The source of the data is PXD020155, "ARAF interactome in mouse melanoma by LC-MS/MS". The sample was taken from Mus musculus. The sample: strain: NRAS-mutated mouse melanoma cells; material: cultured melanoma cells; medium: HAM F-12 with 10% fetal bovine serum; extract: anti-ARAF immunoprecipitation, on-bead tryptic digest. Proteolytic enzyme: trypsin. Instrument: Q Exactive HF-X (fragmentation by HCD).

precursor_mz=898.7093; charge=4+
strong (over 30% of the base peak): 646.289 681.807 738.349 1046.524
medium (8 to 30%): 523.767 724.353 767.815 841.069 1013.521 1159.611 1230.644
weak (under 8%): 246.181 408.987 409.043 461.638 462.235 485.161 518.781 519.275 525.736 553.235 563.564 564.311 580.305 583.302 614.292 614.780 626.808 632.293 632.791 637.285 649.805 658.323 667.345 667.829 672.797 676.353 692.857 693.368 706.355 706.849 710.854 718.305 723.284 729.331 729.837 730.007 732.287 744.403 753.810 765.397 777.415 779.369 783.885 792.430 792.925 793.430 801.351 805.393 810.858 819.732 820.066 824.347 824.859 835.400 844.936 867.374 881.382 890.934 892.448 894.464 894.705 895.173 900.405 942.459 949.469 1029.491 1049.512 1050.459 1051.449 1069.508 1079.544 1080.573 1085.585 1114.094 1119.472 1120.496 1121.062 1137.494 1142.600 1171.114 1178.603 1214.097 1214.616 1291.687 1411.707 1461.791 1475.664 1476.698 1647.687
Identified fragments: 462.24 b8^2, 518.78 b9^2, 583.30 b10^2, 626.81 b11^2, 667.35 b12-H2O^2, 667.83 b12-NH3^2, 676.35 b12^2, 710.85 b13-H2O^2, 730.01 b20^3, 765.40 y7, 783.89 b14^2, 805.39 b22^3, 894.46 parent-NH3^4, 1013.52 y19^2, 1079.54 y10, 1121.06 y21^2, 1178.60 y11, 1214.10 y23^2, 1291.69 y12, 1461.79 y14
Proposed peptide: TDHGRDKLIESVSQPSENHGILVSNITESLSTK
How sure: 90%
Could also be: none in contention
Modified residues: none; Calculated monoisotopic mass: 3590.8176 Da; Precursor mass error: -2.7 ppm; Share of listed intensity explained: 12%; Backbone bonds with an ion: 12 of 32; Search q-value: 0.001; From protein: KAT8 regulatory NSL complex subunit 1 (Kansl1, Q80TG1); Protein positions: 503-535; Taxon: Mus musculus; Neutral mass: 3590.808 Da; Order not fixed by the main ion series: T1-L8, S13-Q14, P15-H19, S24-I26, T27-K33